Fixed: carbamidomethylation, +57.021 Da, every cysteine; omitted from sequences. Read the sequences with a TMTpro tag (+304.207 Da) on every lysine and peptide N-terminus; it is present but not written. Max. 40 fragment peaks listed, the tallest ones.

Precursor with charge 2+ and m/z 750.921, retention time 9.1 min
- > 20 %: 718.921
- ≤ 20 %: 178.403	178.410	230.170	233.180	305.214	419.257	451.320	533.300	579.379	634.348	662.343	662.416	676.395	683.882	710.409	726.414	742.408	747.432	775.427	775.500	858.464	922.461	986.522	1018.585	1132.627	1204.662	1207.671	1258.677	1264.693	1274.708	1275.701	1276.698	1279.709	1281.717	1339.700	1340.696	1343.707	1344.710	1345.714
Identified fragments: y(1) +K = 451.320, y(2) +Q = 579.379, y(3) +M(+15.99) = 726.414, b(1) +N = 419.257, b(2) +N = 533.300, b(3) +E = 662.343, b(4) +L = 775.427, b(5) +M(+15.99) = 922.461, y(3)-CH4SO = 662.416, y(4)-CH4SO = 775.500, y(6)-CH4SO = 1018.585, b(5)-CH4SO = 858.464, b(6)-CH4SO = 986.522, a(3) = 634.348, a(4) = 747.432, prec-CH4SO(2+) = 718.921, prec-NH3(2+) = 742.408, cleaved tag = 305.214
Call: NNELM(+15.99)QK (99%)
Monoisotopic mass: 1499.8263 Da; Share of listed intensity explained: 55%; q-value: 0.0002; From protein: Serine/threonine-protein kinase PRP4 homolog (PRP4K, Q13523); Location: 721-727; Observed mass: 1499.827 Da

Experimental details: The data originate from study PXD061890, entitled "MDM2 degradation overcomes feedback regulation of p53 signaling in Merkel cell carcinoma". The origin of the sample is Homo sapiens. Digestion enzyme: trypsin. Data were collected with HCD fragmentation on Orbitrap Fusion Lumos.